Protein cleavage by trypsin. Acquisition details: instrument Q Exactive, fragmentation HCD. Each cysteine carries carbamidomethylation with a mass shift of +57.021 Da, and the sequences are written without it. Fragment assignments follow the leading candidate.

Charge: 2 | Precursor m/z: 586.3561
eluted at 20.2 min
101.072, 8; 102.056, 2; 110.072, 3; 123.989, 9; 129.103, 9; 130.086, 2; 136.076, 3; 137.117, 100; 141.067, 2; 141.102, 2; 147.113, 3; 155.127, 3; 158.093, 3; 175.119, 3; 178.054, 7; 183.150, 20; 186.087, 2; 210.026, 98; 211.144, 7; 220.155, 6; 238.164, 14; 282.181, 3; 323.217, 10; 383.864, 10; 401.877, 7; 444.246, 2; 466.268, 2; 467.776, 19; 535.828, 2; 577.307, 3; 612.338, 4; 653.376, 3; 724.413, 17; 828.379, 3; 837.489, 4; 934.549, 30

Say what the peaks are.
y1 +K[Label:13C(6)15N(2)] = 155.127; y3 +PA = 323.217; y6 +TTQ = 653.376; y7 +A = 724.413; y8 +L = 837.489; y9 +P = 934.549; y9++ = 467.776; y10++ +K[Label:13C(6)15N(2)] = 535.828; b2 +TK[Label:13C(6)15N(2)] = 238.164; y1-H2O = 137.117; b2-H2O = 220.155; internal-PLA = 282.181; internal-PLATTQ = 612.338; Q immonium = 101.072

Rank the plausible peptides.
1. TK[Label:13C(6)15N(2)]PLATTQPAK[Label:13C(6)15N(2)] [99%]